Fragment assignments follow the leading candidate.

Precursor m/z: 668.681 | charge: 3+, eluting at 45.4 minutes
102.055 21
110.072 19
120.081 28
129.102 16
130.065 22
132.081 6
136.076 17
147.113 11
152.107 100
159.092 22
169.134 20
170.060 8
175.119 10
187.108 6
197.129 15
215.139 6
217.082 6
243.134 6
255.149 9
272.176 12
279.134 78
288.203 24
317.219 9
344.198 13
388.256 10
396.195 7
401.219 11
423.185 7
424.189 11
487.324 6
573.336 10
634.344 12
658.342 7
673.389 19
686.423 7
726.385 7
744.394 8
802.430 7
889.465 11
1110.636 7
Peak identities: 147.113 y1, 317.219 y3, 388.256 y4, 487.324 y5, 673.389 y7, 802.430 y8, 889.465 y9, 401.219 b3, 744.394 b6, 129.102 y1-H2O, 726.385 b6-H2O, 102.055 imm. E, 120.081 imm. F
Leading candidate: GFK[+68.0262]TEIIEESEGEVAGIK
How sure: very high, 99%
Mods: crotonylation on K3
Calculated mass: 2003.0099 Da
Share of listed intensity explained: 26%
Protein match: Peptide chain release factor 2 (prfB, P66024)
Residues: 160-177
Taxon: Escherichia coli
Order taken from the database: G1-K3, T4-I6, I7-E9, G12-E13, G16-I17

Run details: The material is from Escherichia coli. Recorded for this sample: material: whole-cell protein; genotype: wild type; extract: crotonyl-lysine peptide enrichment. The digestion used trypsin. MS/MS on Q Exactive, fragmentation by HCD.